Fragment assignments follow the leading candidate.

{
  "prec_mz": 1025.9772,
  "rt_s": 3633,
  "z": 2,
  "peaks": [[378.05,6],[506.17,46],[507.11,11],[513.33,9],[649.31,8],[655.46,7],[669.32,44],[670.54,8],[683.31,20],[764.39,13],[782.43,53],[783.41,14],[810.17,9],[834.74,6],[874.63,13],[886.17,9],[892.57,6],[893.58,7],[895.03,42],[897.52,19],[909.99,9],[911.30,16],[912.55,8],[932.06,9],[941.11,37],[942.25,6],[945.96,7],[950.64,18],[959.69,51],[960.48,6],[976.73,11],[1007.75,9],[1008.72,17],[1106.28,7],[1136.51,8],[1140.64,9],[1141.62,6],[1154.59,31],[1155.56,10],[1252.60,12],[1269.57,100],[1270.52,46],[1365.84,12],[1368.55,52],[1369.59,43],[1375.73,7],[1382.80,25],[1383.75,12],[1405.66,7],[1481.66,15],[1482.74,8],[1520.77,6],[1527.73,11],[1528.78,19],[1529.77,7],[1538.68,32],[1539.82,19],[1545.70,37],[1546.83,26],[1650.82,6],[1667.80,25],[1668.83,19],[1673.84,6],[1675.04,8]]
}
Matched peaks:
* 1269.57 = y10 or b13
* 782.43 = y6 or b9
* 1368.55 = y11
* 959.69 = b18++
* 506.17 = y4
* 669.32 = y5
* 1369.59 = y11 isotope
* 895.03 = b17++
* 1545.70 = b15
* 941.11 = y17++
* 1538.68 = y13
* 1154.59 = y9
* 1546.83 = b15 isotope
* 1382.80 = b14
* 1667.80 = y14
* 683.31 = b8
* 1539.82 = y13 isotope
* 1668.83 = y14 isotope
* 1528.78 = b15-NH3
* 897.52 = b10
* 911.30 = y7
* 1481.66 = y12
* 764.39 = b9-H2O or y6-H2O
* 1383.75 = b14 isotope
* 1252.60 = b13-NH3
* 976.73 = y18++
* 1527.73 = b15-H2O
* 507.11 = y4 isotope
* 1155.56 = y9 isotope
* 513.33 = b6
* 1140.64 = b12
* 932.06 = y17-H2O++
* 1136.51 = y9-H2O
* 1482.74 = y12 isotope
* 655.46 = a8
* 1529.77 = b15-NH3 isotope
* 893.58 = y7-H2O
* 378.05 = y3
* 1141.62 = b12 isotope
* 834.74 = y14++
* 1673.84 = b16
* 1650.82 = y14-NH3
* 1520.77 = y13-H2O
Best match: VAGGVEGLVDNEELYKDED
Probability correct: 0.99
Error: +1.0 ppm; From protein: Peptide deformylase (def, A0A1M6EXK0); Residues: 145-163

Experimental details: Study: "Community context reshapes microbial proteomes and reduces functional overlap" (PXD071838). Cleavage enzyme: trypsin. The peptide ions were fragmented by CID. Fragment m/z values are accurate only to about 0.5.